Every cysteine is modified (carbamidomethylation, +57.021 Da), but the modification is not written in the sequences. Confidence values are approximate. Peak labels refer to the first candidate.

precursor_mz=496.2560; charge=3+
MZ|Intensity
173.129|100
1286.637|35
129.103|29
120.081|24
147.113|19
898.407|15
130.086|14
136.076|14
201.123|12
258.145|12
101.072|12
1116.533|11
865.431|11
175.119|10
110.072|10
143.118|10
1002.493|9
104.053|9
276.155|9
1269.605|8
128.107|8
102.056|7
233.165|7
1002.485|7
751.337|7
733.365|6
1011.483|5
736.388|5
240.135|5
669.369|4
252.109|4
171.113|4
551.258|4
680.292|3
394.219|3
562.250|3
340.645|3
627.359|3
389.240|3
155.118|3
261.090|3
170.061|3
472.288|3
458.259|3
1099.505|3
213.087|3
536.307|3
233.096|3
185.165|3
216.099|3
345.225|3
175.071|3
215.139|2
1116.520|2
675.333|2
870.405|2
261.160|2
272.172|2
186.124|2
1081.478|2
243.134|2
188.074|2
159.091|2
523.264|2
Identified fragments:
- 147.113: y1
- 276.155: y2
- 389.240: y3
- 536.307: y4
- 736.388: y6
- 865.431: y7
- 1002.493: y8
- 1116.533: y9
- 1286.637: y11
- 201.123: b2
- 258.145: b3
- 129.103: y1-18
- 130.086: y1-17
- 1099.505: y9-17
- 1269.605: y11-17
- 240.135: b3-18
- 733.365: b7-18
- 173.129: a2
- 143.118: internal-GI-28
- 171.113: internal-GI
- 215.139: internal-LE-28
- 233.165: internal-FL-28
- 243.134: internal-LE
- 252.109: internal-NH
- 261.160: internal-FL
- 102.056: immonium E
- 110.072: immonium H
- 120.081: immonium F
Best match: TVGINHEEAFLEK
Match probability: 0.99
Monoisotopic mass: 1485.7464 Da | Mass error: -0.1 ppm | Share of listed intensity explained: 70% | Bonds covered: 10 of 12 | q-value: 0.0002 | Source protein: Paraflagellar rod component (Tb08.29O9.260, Q580G8) | Protein positions: 703-715

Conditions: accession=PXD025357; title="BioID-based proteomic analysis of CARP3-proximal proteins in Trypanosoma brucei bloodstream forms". Origin (species): Trypanosoma brucei. Experimental condition: material: cells; time: bloodstream form. Protease used: trypsin. MS instrument: Q Exactive. Fragment peaks have been charge-reduced to 1+ wherever their charge could be determined.